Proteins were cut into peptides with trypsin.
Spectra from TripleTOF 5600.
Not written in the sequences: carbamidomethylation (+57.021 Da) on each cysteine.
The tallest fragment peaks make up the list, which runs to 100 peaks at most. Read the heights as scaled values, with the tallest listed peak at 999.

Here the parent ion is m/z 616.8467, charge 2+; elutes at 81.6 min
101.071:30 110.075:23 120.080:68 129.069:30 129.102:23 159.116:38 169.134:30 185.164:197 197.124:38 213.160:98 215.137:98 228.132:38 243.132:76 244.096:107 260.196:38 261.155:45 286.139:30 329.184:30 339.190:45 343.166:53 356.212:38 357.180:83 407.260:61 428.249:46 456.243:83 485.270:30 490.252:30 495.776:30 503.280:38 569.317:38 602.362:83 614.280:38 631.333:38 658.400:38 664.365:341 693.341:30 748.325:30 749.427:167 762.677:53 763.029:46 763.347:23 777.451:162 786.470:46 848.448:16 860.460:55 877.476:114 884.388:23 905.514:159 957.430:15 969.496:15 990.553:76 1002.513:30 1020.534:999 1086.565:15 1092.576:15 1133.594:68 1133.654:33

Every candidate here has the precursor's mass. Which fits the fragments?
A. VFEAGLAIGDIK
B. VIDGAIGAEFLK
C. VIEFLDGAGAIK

It is B, VIDGAIGAEFLK. The b and y ions that match come to 3 for A, 9 for B and 6 for C.

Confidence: 99%
Assignments:
1020.53,y10
664.37,y6
185.16,a2
777.45,y7
905.51,y9
213.16,b2
456.24,b5
120.08,Imm-F
407.26,y3
428.25,a5
260.20,y2
286.14,int. IDG
1002.51,y10-H2O
129.10,y1-H2O
1086.57,b11